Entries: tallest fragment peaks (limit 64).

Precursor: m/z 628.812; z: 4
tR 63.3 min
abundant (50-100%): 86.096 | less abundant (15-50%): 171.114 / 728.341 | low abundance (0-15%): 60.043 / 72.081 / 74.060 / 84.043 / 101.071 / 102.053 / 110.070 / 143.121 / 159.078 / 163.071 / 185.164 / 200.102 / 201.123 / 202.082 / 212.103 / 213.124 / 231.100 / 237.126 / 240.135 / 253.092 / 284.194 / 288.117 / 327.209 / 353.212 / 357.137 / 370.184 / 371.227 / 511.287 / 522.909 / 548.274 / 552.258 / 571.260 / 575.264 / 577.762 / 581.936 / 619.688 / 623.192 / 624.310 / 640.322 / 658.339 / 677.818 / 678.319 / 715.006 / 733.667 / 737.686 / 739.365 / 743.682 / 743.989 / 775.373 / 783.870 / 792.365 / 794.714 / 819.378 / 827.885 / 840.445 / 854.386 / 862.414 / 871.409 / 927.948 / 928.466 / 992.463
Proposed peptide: LGLSGTELSAQTVTYHDPC[Carbamidomethyl]HLGR [0.99]
Monoisotopic mass: 2511.2176 Da; Intensity explained: 75%; Cleavages seen: 13 of 22; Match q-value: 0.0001; Neutral mass: 2511.219 Da; Residues whose order the peaks leave open: L1-G2, G5-T6, V13-T14, Y15-H16, P18-R23
Ions assigned: imm S = 60.043 | imm V = 72.081 | imm T = 74.060 | imm E-H2O = 84.043 | imm L/I = 86.096 | imm Q = 101.071 | imm H = 110.070 | a2 = 143.121 | int(GT) = 159.078 | b2 = 171.114 | int(AQ) = 200.102 | int(LS) = 201.123 | int(HD) = 253.092 | b3 = 284.194 | int(GTE) = 288.117 | b4-H2O = 353.212 | y6++ = 370.184 | b4 = 371.227 | b6-H2O = 511.287 | y14+++ = 552.258 | y9++ = 577.762 | precursor-H2O++++ = 624.310 | b7-H2O = 640.322 | b7 = 658.339 | y11++ = 677.818 | y11++ iso1 = 678.319 | y12++ = 728.341 | y6 = 739.365 | y20+++ = 743.682 | y13-NH3++ = 783.870 | y13++ = 792.365 | y14-NH3++ = 819.378 | y14++ = 827.885 | b9-H2O = 840.445 | y7 = 854.386 | y15-H2O++ = 862.414 | y15++ = 871.409 | y16++ = 927.948 | y17++ = 992.463

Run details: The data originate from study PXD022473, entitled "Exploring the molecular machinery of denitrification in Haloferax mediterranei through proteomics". This sample is of Haloferax mediterranei ATCC 33500 origin. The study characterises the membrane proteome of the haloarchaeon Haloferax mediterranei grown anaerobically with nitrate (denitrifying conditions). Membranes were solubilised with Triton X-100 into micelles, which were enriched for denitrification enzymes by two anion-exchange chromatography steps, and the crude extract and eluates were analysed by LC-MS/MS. The sample: strain: R-4 (ATCC 33500); material: membrane fraction (detergent micelles); genotype: wild type; treatment: anaerobic with 50 mM nitrate (denitrifying); time: 6 days anaerobic incubation; medium: 20% salt water with 0.5% yeast extract; extract: Triton X-100 solubilised membrane proteins; method: reversed-phase peptide LC, positive ESI QTOF, Auto MS/MS. The proteins had been digested by trypsin. Spectra were acquired by CID fragmentation.